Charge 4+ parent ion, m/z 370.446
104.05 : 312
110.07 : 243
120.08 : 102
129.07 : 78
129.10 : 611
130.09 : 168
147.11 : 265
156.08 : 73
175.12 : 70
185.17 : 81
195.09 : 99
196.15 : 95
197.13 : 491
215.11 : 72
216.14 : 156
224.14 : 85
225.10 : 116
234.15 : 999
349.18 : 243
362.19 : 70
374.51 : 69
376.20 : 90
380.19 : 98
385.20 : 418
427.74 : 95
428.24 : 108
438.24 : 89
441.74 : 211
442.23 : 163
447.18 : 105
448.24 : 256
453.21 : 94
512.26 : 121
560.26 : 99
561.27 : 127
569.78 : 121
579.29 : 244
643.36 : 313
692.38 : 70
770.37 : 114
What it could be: {"QLVN[Deamidated]HGHIMVDSK": "98%"}
Mods: deamidation on N4
Share of listed intensity explained: 70%
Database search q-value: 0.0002
Source protein: Small ribosomal subunit protein uS4 (rpsD, A0AB35G0T1)
Taxon: Leuconostoc gelidum
Explained peaks:
104.05 : 312 "imm. M"
110.07 : 243 "imm. H"
120.08 : 102 "none"
129.07 : 78 "none"
129.10 : 611 "y1-H2O"
130.09 : 168 "y1-NH3"
147.11 : 265 "y1"
156.08 : 73 "none"
175.12 : 70 "none"
185.17 : 81 "none"
195.09 : 99 "int HG"
196.15 : 95 "none"
197.13 : 491 "none"
215.11 : 72 "int VN[Deamidated]"
216.14 : 156 "y2-H2O"
224.14 : 85 "b2-H2O"
225.10 : 116 "none"
234.15 : 999 "y2"
349.18 : 243 "y3"
362.19 : 70 "none"
374.51 : 69 "none"
376.20 : 90 "none"
380.19 : 98 "y10³⁺"
385.20 : 418 "b7-H2O²⁺"
427.74 : 95 "none"
428.24 : 108 "none"
438.24 : 89 "b4-H2O"
441.74 : 211 "b8-H2O²⁺"
442.23 : 163 "b8-NH3²⁺"
447.18 : 105 "int N[Deamidated]HGH"
448.24 : 256 "y4"
453.21 : 94 "none"
512.26 : 121 "y9²⁺"
560.26 : 99 "none"
561.27 : 127 "none"
569.78 : 121 "y10²⁺"
579.29 : 244 "y5"
643.36 : 313 "none"
692.38 : 70 "none"
770.37 : 114 "b7-NH3"

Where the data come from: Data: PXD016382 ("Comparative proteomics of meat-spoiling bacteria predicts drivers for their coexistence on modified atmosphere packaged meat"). Recorded for this sample: material: bacterial cells; medium: meat simulation medium; time: exponential growth phase. Proteolysis: trypsin. Instrument and fragmentation method: Q Exactive HF-X, HCD.